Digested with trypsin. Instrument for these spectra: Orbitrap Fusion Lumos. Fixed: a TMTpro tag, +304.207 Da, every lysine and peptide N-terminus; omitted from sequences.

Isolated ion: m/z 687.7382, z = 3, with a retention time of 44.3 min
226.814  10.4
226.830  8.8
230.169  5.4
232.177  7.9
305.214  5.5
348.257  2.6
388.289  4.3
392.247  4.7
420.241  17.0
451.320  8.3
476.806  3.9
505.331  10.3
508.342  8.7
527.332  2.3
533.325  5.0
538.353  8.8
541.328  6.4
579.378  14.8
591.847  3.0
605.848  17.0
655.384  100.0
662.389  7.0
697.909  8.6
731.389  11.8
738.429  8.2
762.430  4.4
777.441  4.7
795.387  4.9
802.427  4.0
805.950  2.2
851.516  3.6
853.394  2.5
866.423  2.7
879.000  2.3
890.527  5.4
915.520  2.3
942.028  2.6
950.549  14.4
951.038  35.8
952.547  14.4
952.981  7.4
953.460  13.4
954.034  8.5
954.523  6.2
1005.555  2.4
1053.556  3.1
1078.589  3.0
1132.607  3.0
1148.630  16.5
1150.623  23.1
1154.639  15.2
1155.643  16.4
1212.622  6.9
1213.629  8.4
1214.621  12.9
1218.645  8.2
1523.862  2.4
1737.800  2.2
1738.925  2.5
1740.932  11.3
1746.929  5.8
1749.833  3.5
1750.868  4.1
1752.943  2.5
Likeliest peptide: KSQEEIAESK [0.90]
PTMs: only the fixed ones | Precursor error: -0.4 ppm | Intensity explained: 15% | Cleavages seen: 7 of 9 | Organism: Bdellovibrio bacteriovorus | Measured neutral mass: 2060.193 Da | Termini: one end was not made by the enzyme | Order taken from the database: K1-Q3
Matched peaks: b5++ at 605.848, y2 at 538.353, b7++ at 697.909, y1 at 451.320, y4 at 738.429, b6++ at 662.389, b4++ at 541.328, tag ion at 305.214, b8++ at 762.430, b3++ at 476.806, y5 at 851.516, b8 at 1523.862, b9++ at 805.950